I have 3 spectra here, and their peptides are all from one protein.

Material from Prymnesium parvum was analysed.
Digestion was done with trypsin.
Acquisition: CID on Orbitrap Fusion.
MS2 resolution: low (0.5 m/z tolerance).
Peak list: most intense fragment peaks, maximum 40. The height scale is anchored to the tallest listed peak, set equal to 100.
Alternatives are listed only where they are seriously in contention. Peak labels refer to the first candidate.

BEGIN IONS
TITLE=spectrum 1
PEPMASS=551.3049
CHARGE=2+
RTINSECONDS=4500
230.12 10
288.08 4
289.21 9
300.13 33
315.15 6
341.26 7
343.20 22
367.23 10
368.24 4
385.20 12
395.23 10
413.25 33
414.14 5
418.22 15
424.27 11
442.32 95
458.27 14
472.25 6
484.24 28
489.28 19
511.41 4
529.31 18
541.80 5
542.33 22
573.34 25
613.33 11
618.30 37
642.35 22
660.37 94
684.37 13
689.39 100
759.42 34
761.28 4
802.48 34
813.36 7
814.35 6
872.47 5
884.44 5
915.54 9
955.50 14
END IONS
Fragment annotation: b3 at 230.12, a4 at 315.15, b4 at 343.20, b5-H2O or y4-H2O at 424.27, y4 or b5 at 442.32, y9++ at 472.25, b6-H2O at 511.41, b6 at 529.31, precursor-H2O++ at 542.33, y5 at 573.34, b7-H2O or y6-H2O at 642.35, y6 at 660.37, y7 at 759.42, y8 at 872.47
Assignment: SAALVSMPLGR
P(correct): 99%

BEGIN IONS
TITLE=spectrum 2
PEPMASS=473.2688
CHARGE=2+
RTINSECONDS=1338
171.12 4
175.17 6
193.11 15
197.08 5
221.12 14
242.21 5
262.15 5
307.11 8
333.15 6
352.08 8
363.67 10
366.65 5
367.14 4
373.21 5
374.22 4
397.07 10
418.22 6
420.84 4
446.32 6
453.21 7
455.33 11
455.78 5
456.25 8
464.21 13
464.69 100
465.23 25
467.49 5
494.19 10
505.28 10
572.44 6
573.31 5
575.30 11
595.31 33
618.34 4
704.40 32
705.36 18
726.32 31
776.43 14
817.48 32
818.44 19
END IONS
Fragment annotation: y1 at 175.17, b2 at 242.21, y2 at 262.15, y3 at 333.15, y4 at 446.32, precursor-H2O++ at 464.69, y5 at 575.30, b5-H2O at 595.31, y6 at 704.40, y6 13C at 705.36, y7 at 817.48, y7 13C at 818.44
Assignment: KLEELASR
P(correct): 99%

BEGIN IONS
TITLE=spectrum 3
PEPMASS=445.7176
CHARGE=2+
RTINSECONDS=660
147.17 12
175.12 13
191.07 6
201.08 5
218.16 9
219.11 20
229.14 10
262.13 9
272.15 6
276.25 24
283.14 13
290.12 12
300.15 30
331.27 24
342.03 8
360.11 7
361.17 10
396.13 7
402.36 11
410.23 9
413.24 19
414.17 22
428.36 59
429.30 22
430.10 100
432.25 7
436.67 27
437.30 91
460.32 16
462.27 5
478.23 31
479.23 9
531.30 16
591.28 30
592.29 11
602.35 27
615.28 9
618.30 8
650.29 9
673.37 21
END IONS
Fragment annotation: y1 at 175.12, a3 at 272.15, y2 at 276.25, b3-NH3 at 283.14, b3 at 300.15, y6++ at 360.11, b4-NH3 at 396.13, b4 at 413.24, precursor-H2O++ at 436.67, y4 at 478.23, y4 13C at 479.23, y5 at 591.28, y5 13C at 592.29, b6 at 615.28
Assignment: NGQLSDTR
P(correct): 99%

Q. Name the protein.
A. DNA damage-binding protein 1 (AB1Y20_023502, A0AB34JEM3).

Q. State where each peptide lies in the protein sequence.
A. SAALVSMPLGR (636-646), NGQLSDTR (673-680), KLEELASR (1193-1200).

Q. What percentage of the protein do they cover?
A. The peptides include 27 of the 1202 residues of the protein (2%).